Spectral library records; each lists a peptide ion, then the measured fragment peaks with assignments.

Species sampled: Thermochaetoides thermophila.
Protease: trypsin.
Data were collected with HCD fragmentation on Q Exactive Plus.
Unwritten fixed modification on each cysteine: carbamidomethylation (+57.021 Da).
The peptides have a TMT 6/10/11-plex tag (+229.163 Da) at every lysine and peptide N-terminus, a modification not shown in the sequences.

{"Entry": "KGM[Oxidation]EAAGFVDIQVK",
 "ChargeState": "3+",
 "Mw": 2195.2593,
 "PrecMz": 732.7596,
 "productMz": [120.081, 173.469, 230.170, 248.180, 376.275, 464.285, 475.343, 496.285, 499.805, 528.315, 531.802, 560.314, 586.375, 587.851, 601.849, 603.401, 619.852, 633.848, 651.383, 682.746, 683.380, 705.755, 708.399, 708.897, 711.093, 711.427, 716.486, 726.760, 727.085, 740.896, 765.440, 829.469, 831.512, 861.468, 930.581, 987.573, 988.074, 1019.565, 1020.070, 1134.670],
 "abundance": [0.07, 0.10, 0.27, 0.25, 0.44, 0.10, 0.35, 0.09, 0.13, 0.23, 0.07, 0.15, 0.08, 0.15, 0.28, 0.40, 0.12, 0.22, 0.16, 0.09, 0.10, 0.08, 0.07, 0.67, 0.10, 1.00, 0.29, 0.07, 0.07, 0.45, 0.09, 0.09, 0.45, 0.07, 0.18, 0.06, 0.19, 0.13, 0.18, 0.12],
 "label": ["imm F", "", "tag ion", "", "y1+", "", "y2+", "b5++", "", "", "b6++", "b7++", "y3-NH3+", "", "", "y3+", "", "b8++", "", "", "b9++", "", "", "", "", "parent-CH4SO+++", "y4+", "parent-H2O+++", "parent-NH3+++", "b10++", "", "", "y5+", "b12++", "y6+", "", "", "", "", "y8+"]}
Match confidence: 99%

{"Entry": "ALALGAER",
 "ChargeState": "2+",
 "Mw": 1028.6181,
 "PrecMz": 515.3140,
 "productMz": [136.076, 158.092, 175.119, 214.165, 230.170, 269.124, 273.212, 285.183, 287.134, 301.207, 390.726, 399.239, 414.291, 432.219, 434.757, 462.267, 485.328, 491.281, 506.311, 528.377, 529.381, 533.304, 545.304, 569.361, 598.412, 604.341, 616.341, 655.434, 675.379, 685.398, 698.476, 726.471, 729.425, 746.415, 800.463, 855.517, 861.442, 870.517, 871.505, 872.499],
 "abundance": [0.09, 0.15, 1.00, 0.09, 0.53, 0.12, 0.13, 0.20, 0.13, 0.33, 0.08, 0.39, 0.25, 0.09, 0.09, 0.09, 0.50, 0.09, 0.12, 0.12, 0.16, 0.19, 0.10, 0.38, 0.29, 0.23, 0.22, 0.59, 0.17, 0.09, 0.09, 0.42, 0.30, 0.14, 0.22, 0.29, 0.11, 0.11, 0.42, 1.00],
 "label": ["", "y1-NH3+", "y1+", "", "tag ion", "", "a1+", "", "y2-NH3+", "b1+", "", "", "b2+", "y4+", "", "", "b3+", "", "parent-H2O++", "", "", "", "y5+", "", "b4+", "", "y6+", "b5+", "", "", "a6+", "b6+", "y7+", "", "", "b7+", "", "", "", ""]}
Match confidence: 99%

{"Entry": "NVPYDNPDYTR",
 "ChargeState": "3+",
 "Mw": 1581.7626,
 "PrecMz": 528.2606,
 "productMz": [110.071, 136.075, 175.119, 213.086, 230.170, 233.128, 236.183, 248.180, 270.670, 288.202, 326.157, 343.253, 344.212, 366.152, 376.149, 376.275, 415.286, 426.760, 439.229, 443.280, 464.276, 518.802, 546.381, 554.256, 651.309, 692.418, 703.396, 706.443, 712.362, 720.330, 765.351, 770.387, 793.465, 818.424, 863.350, 880.378, 898.483, 899.486, 900.488, 932.466],
 "abundance": [0.05, 0.06, 0.15, 0.04, 0.15, 0.04, 0.04, 0.10, 0.04, 0.09, 0.15, 0.05, 0.27, 0.19, 0.12, 0.05, 0.20, 0.07, 0.23, 1.00, 0.12, 0.06, 0.05, 0.18, 0.46, 0.05, 0.09, 0.04, 0.08, 0.06, 0.09, 0.08, 0.04, 0.22, 0.04, 0.08, 0.04, 0.14, 0.26, 0.04],
 "label": ["", "imm Y", "y1+", "internal PD", "tag ion", "", "", "", "", "", "y5++", "", "b1+", "", "internal PYD", "", "a2+", "", "y3+", "b2+", "", "", "", "y4+", "y5+", "", "b4+", "", "", "", "y6+", "", "", "b5+", "y7-NH3+", "y7+", "", "", "", "b6+"]}
Match confidence: 99%